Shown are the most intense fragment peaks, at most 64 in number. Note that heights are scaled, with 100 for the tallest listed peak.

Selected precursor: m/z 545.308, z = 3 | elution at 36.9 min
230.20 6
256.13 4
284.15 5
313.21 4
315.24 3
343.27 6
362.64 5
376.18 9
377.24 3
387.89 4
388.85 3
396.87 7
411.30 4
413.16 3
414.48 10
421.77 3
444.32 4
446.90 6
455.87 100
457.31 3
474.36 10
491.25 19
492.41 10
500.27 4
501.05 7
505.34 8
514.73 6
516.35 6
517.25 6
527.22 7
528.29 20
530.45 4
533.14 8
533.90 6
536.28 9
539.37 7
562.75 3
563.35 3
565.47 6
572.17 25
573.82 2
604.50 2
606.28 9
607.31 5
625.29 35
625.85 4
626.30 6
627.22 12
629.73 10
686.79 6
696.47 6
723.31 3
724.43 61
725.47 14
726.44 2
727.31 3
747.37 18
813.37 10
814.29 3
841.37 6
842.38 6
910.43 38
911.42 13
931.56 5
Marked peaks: y3 +HTR 413.16; y4 +D 528.29; y5 +V 627.22; y6 +W 813.37; y7 +P 910.43; y7²⁺ 455.87; y8²⁺ +V 505.34; b2 +[+229.1629]-AL 414.48; b4 +PN 625.29; b5 +V 724.43; b5+i 725.47; y6+i 814.29; y7+i 911.42
Match: [+229.1629]-ALPNVPWVDHTR (high, 99%)
Elemental formula: C72[13C]4H117N20[15N]O19
Theoretical neutral mass: 1632.8939 Da
Explained intensity: 51%
Taxon: Escherichia coli
Order taken from the database: A1-L2, P3-N4, H10-R12

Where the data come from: Species: Escherichia coli. Enzyme: trypsin. The fragmentation method was CID, and the measurements were made on Orbitrap Fusion. Fragment m/z values are accurate only to about 0.5.